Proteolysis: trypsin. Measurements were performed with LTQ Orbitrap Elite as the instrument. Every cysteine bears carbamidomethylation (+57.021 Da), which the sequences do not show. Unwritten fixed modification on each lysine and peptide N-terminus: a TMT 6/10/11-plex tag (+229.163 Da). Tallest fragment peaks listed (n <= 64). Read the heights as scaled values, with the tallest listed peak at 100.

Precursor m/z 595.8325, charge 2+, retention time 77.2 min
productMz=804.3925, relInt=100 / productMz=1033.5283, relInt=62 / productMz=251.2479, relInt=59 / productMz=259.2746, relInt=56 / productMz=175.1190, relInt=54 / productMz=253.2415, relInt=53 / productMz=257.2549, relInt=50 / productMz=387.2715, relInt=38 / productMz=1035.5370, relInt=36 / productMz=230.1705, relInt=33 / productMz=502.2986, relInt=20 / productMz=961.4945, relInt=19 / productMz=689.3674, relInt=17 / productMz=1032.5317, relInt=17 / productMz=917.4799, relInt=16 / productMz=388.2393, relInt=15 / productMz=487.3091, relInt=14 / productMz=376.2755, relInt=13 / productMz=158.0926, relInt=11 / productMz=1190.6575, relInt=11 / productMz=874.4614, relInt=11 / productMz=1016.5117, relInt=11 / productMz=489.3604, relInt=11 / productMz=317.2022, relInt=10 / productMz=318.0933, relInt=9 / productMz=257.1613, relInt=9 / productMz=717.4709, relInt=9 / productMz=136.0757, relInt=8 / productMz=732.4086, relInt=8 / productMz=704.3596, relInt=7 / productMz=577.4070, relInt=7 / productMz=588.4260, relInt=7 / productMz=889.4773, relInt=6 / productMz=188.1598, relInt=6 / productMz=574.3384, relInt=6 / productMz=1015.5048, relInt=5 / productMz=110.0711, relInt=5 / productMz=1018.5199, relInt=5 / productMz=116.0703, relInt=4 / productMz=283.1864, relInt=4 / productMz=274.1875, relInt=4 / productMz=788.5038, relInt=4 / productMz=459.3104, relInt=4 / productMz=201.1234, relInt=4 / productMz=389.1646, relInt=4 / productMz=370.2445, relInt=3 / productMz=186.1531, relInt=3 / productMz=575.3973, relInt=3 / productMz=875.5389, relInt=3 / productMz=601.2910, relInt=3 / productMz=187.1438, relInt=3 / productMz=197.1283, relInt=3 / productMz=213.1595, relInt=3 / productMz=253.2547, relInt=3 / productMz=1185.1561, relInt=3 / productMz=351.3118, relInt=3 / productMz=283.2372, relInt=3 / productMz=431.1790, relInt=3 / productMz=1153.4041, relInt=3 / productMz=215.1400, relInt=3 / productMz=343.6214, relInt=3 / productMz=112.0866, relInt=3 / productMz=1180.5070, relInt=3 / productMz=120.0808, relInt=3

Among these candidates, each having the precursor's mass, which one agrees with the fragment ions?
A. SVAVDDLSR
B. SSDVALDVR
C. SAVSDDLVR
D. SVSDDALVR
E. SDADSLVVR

Answer: C

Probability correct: 0.99
Fragment assignments: b6 at 804.39, y1 at 175.12, y3 at 387.27, whole tag at 230.17, y4 at 502.30, b5 at 689.37, b7 at 917.48, b2 at 388.24, b3 at 487.31, y1-NH3 at 158.09, p at 1190.66, y8 at 874.46, b1 at 317.20, internal SDD at 318.09, y2-NH3 at 257.16, y6 at 704.36, a7 at 889.48, b4 at 574.34, y2 at 274.19, a3 at 459.31, y3-NH3 at 370.24, internal SDDL at 431.18, Imm-R-NH3 at 112.09